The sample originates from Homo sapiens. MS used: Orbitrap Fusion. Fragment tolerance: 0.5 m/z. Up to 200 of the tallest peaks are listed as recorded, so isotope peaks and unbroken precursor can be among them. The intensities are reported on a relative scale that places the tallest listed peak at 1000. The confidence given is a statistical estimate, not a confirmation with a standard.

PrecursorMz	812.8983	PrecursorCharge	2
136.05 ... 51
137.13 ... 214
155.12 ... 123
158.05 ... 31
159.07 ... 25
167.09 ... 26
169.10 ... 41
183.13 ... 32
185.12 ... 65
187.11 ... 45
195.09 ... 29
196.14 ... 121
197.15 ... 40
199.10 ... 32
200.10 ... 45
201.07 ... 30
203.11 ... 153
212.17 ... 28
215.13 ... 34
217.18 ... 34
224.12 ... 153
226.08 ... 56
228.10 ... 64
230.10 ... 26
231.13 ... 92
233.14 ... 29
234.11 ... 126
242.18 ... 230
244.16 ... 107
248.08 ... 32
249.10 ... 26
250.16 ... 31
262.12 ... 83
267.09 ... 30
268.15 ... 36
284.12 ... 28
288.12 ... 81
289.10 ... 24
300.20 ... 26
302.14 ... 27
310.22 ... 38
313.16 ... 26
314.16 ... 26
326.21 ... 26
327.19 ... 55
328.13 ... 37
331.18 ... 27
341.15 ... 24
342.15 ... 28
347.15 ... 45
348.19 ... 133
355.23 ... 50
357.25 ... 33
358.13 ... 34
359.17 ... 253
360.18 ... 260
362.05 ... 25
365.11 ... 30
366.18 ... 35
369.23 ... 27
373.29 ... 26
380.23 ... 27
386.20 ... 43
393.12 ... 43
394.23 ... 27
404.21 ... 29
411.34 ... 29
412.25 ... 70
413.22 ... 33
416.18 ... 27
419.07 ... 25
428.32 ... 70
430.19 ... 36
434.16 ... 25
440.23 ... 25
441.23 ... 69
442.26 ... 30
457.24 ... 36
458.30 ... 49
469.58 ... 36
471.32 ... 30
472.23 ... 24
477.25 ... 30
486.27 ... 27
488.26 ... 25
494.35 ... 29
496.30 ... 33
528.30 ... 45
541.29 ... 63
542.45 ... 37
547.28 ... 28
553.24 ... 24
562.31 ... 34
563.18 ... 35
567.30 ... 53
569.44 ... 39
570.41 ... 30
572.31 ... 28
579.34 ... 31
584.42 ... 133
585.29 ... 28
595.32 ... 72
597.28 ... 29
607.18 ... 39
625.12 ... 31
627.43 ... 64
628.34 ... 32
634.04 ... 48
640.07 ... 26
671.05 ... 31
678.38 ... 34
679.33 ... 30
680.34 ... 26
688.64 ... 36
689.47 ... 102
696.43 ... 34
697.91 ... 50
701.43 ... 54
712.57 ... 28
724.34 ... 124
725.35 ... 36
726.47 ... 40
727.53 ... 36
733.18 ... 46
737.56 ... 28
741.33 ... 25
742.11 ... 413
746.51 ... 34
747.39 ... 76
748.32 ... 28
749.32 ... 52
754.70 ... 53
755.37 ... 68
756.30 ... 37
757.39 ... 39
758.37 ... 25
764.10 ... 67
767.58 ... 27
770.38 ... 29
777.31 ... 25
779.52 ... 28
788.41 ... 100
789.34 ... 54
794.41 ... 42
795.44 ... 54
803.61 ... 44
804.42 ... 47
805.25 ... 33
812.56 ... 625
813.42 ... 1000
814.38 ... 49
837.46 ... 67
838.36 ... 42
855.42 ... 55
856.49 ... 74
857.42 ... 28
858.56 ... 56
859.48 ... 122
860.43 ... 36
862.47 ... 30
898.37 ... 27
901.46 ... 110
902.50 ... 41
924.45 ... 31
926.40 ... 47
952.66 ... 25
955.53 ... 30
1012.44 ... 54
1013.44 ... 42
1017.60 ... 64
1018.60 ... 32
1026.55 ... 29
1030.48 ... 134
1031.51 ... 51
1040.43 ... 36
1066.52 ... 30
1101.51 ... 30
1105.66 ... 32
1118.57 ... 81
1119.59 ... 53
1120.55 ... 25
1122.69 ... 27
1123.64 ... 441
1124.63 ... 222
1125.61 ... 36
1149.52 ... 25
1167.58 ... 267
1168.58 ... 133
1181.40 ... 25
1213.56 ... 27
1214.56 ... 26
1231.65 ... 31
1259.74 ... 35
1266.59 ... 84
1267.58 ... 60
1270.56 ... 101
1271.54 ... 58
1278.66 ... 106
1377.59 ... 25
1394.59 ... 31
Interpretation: MVQVHELSC(+57.02)EGISK(+8.01), probability 99%
Elemental formula: C61[13C]6H113N17[15N]2O23S2
Monoisotopic mass: 1623.7840 Da
Cleavages seen: 13 of 13
Source protein: Protein transport protein Sec23B (SEC23B, Q15437)
Protein positions: 172-185
Protein's organism: Homo sapiens
Order not fixed by the main ion series: none
Peak identities:
m/z 137.13: y1-H2O
m/z 155.12: y1
m/z 203.11: a2
m/z 224.12: y2-H2O
m/z 231.13: b2
m/z 242.18: y2
m/z 331.18: a3
m/z 341.15: b3-H2O
m/z 342.15: b3-NH3
m/z 355.23: y3
m/z 359.17: b3
m/z 412.25: y4
m/z 430.19: a4
m/z 440.23: b4-H2O
m/z 441.23: b4-NH3
m/z 458.30: b4
m/z 541.29: y5
m/z 567.30: a5
m/z 584.42: y10^2+
m/z 595.32: b5
m/z 634.04: y11^2+
m/z 696.43: a6
m/z 697.91: y12^2+
m/z 701.43: y6
m/z 724.34: b6
m/z 725.35: b6 isotope
m/z 747.39: y13^2+
m/z 770.38: y7-H2O
m/z 788.41: y7
m/z 789.34: y7 isotope
m/z 837.46: b7
m/z 838.36: b7 isotope
m/z 901.46: y8
m/z 902.50: y8 isotope
m/z 924.45: b8
m/z 1012.44: y9-H2O
m/z 1030.48: y9
m/z 1031.51: y9 isotope
m/z 1066.52: b9-H2O
m/z 1149.52: y10-H2O
m/z 1167.58: y10
m/z 1168.58: y10 isotope
m/z 1213.56: b10
m/z 1266.59: y11
m/z 1267.58: y11 isotope
m/z 1270.56: b11
m/z 1271.54: b11 isotope
m/z 1394.59: y12